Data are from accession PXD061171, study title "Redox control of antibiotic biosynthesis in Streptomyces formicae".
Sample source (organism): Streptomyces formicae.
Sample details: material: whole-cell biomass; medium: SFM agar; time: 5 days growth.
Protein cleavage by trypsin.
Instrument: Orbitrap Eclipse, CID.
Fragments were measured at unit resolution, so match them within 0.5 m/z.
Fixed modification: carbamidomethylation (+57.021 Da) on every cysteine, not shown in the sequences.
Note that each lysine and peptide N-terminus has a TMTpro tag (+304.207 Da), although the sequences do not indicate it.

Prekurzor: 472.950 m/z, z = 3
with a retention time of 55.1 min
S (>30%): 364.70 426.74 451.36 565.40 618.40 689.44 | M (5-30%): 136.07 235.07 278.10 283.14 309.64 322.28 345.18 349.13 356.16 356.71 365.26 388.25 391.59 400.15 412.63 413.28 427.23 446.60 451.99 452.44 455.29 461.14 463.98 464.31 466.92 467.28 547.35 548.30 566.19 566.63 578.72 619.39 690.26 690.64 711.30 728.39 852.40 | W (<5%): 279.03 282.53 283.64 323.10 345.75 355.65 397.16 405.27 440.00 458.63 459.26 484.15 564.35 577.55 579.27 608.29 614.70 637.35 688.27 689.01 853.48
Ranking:
* EIAAYNK, probability 0.99
Modified residues: only the fixed ones
Monoisotopic mass: 1415.8270 Da
Matched intensity: 62%
From protein: Chaperone protein DnaK (dnaK, A0ABY3WRG9)
Location: 422-428
Species: Streptomyces formicae
Precursor neutral mass: 1415.828 Da
Order not fixed by the main ion series: E1-A3
Fragment matches: imm Y = 136.07; y2++ = 283.14; b4++ = 345.18; y3++ = 364.70; y4++ = 400.15; b5++ = 426.74; y1 = 451.36; precursor-H2O+++ = 466.92; y2-NH3 = 548.30; y2 = 565.40; b3 = 618.40; b3 iso1 = 619.39; b4 = 689.44; b4 iso1 = 690.26; y3 = 728.39; b5 = 852.40